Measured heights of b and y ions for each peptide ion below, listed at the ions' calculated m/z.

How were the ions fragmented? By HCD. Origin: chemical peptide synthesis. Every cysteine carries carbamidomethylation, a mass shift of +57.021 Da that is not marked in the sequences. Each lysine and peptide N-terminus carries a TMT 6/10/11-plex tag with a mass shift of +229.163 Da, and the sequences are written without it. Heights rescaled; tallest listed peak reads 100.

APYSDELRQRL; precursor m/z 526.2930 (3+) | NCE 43
132.1019 3 y1
286.6850 35 y4++
288.2030 5 y2
301.2073 100 b1
343.2270 19 y5++
398.2601 11 b2
407.7483 19 y6++
416.2616 13 y3
465.2618 1 y7++
508.7778 2 y8++
561.3234 23 b3
572.3627 2 y4
581.3087 4 b8++
590.3094 3 y9++
638.8359 17 y10++
645.3380 4 b9++
648.3555 6 b4
763.3824 23 b5
892.4250 6 b6

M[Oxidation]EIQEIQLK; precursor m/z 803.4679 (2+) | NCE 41
376.2757 100 y1
377.2056 12 b1
489.3598 62 y2
506.2482 18 b2
617.4184 55 y3
619.3323 6 b3
730.5024 35 y4
747.3909 5 b4
859.5450 21 y5
876.4334 10 b5
987.6036 18 y6
989.5175 2 b6
1100.6876 8 y7
1117.5760 2 b7
1229.7302 6 y8

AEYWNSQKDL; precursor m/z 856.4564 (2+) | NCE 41
301.2073 48 b1
430.2499 100 b2
593.3132 46 b3
604.3867 17 y3
732.4453 8 y4
779.3926 14 b4
790.9091 5 b9++
819.4774 10 y5
893.4355 12 b5
933.5203 9 y6
980.4675 6 b6
1108.5261 3 b7
1119.5996 4 y7
1282.6630 2 y8

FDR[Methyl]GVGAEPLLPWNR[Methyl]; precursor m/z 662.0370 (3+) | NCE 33
189.1346 1 y1
492.2656 2 b2
538.2903 4 b8++
586.3096 3 y4
643.3588 4 b10++
662.3823 100 b3
699.9008 3 b11++
746.9228 2 y13++
909.5305 2 y7

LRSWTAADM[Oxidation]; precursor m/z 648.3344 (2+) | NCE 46
166.0532 98 y1
281.0802 45 y2
343.2543 71 b1
352.1173 6 y3
386.7370 16 b4++
437.2608 100 b5++
472.7794 81 b6++
499.3554 25 b2
508.2979 32 b7++
565.8114 62 b8++
586.3874 15 b3
772.4667 10 b4
873.5144 26 b5
944.5515 24 b6
1015.5886 5 b7
1130.6156 6 b8

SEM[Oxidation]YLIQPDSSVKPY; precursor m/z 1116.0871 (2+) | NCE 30
317.2022 11 b1
446.2448 31 b2
593.2802 16 b3
636.3918 47 y3
735.4603 11 y4
756.3436 22 b4
822.4922 9 y5
869.4276 40 b5
909.5243 42 y6
977.0238 100 b13++
982.5117 42 b6
1024.5513 4 y7
1025.5502 2 b14++
1110.5703 44 b7
1121.6040 82 y8
1249.6626 24 y9
1322.6500 9 b9
1362.7467 11 y10
1475.8307 4 y11

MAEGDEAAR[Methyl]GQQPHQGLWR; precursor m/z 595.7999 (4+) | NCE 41
175.1190 56 y1
361.2107 35 b1
398.7143 17 y6++
432.2478 43 b2
447.2407 8 y7++
474.2823 6 y3
531.3038 82 y4
561.2904 34 b3
574.6124 4 b14+++
587.7899 14 b9++
588.2959 8 y15+++
616.3005 16 b10++
617.2986 11 b15+++
618.3119 23 b4
636.3058 11 b16+++
659.3624 100 y5
680.3298 82 b11++
733.3388 75 b5
744.3591 92 b12++
759.9055 9 y13++
796.4213 32 y6
824.4268 10 y14++
861.4150 6 b14++
862.3814 28 b6
893.4741 26 y7
910.4510 10 y16++
933.4185 9 b7
1004.4556 11 b8
1010.4970 11 b17++

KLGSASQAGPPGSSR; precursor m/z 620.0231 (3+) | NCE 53
175.1190 100 y1
252.1323 44 y5++
262.1510 22 y2
294.2177 43 b1++
300.6586 5 y6++
349.1830 15 y3
350.7597 22 b2++
379.2704 53 b3++
406.2045 31 y4
422.7865 91 b4++
458.3050 55 b5++
501.8210 58 b6++
503.2572 89 y5
565.8503 41 b7++
587.4281 39 b1
600.3100 31 y6
629.8796 5 b9++
657.3315 35 y7
700.5121 7 b2
728.3686 19 y8
757.5336 11 b3
844.5657 14 b4
856.4272 5 y9
915.6028 7 b5
943.4592 4 y10
1002.6348 7 b6
1158.5498 4 y13

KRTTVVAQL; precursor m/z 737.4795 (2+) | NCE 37
132.1019 4 y1
260.1605 12 y2
331.1976 4 y3
473.3159 18 b4++
522.8502 49 b5++
572.3843 72 b6++
587.4281 6 b1
607.9029 86 b7++
671.9322 100 b8++
887.5309 5 y8
1044.6930 8 b5
1143.7614 8 b6
1214.7985 15 b7

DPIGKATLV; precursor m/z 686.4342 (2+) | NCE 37
231.1703 3 y2
345.1971 100 b1
442.2499 4 b2
485.3103 9 b5++
514.3393 4 y8++
520.8289 13 b6++
555.3340 6 b3
571.3527 24 b7++
612.3555 2 b4
627.8947 14 b8++
760.5130 2 y5
817.5345 8 y6
930.6185 1 y7
1027.6713 24 y8

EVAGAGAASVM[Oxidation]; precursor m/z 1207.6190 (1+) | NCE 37
166.0532 9 y1
265.1216 5 y2
352.1537 2 y3
359.2128 100 b1
458.2812 82 b2
529.3184 68 b3
586.3398 76 b4
657.3769 59 b5
714.3984 85 b6
785.4355 76 b7
856.4726 47 b8
943.5046 32 b9
1042.5730 4 b10